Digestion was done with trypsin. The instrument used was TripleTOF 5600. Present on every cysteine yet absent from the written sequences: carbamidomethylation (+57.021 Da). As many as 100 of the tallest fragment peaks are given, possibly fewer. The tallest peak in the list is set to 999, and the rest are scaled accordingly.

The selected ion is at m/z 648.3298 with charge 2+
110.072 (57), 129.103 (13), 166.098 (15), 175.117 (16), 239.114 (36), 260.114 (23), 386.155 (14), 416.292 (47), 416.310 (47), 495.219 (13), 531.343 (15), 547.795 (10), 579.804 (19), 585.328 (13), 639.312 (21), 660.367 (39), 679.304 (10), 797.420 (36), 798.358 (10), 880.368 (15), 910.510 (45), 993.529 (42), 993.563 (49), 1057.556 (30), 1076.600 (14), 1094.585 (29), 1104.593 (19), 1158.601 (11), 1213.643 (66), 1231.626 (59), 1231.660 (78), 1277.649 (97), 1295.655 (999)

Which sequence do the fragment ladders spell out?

Precursor at m/z 648.3298 and 2+, hence neutral mass 1294.645 Da.

y series from the C-terminal end, starting value H2O + H+ (19.018):
y1 175.117: +156.099 = R
y3 416.292: +241.175 = a gap that may be K + L/I (this step gives no order)
y5 660.367: +244.075 = a gap that may be D + E, or M(+15.99) + P (this step gives no order)
y6 797.420: +137.053 = H
y7 910.510: +113.090 = L/I
y8 1057.556: +147.046 = M(+15.99)
y9 1158.601: +101.045 = T
Between the last y ion and the whole peptide (MH+): 137.05 = H

Take a proton (1.007) as the start and read the b series from the N-terminus:
b2 239.114: +238.107 = a gap that may be H + T (this step gives no order)
b3 386.155: +147.041 = M(+15.99)
b ion 880.368: +494.213 = an unresolved gap
MH+ - H2O - last b ion: 397.27 = an unresolved gap

Sequence with mass gaps: HTM[Oxidation]LH(244.075 Da)(241.175 Da)R. L is written for L/I.

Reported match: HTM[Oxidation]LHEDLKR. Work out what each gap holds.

The gap of 244.075 is ED, calculated 244.070.
The gap of 241.175 is LK, calculated 241.179.
Peptide mass: 1294.645 Da (calculated).

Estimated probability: 99%
Explained peaks:
- 110.072: imm. H
- 175.117: y1
- 239.114: b2
- 386.155: b3
- 416.292: y3
- 579.804: y9++
- 639.312: precursor-H2O++
- 660.367: y5
- 797.420: y6
- 880.368: b7
- 910.510: y7
- 1057.556: y8
- 1158.601: y9
- 1295.655: precursor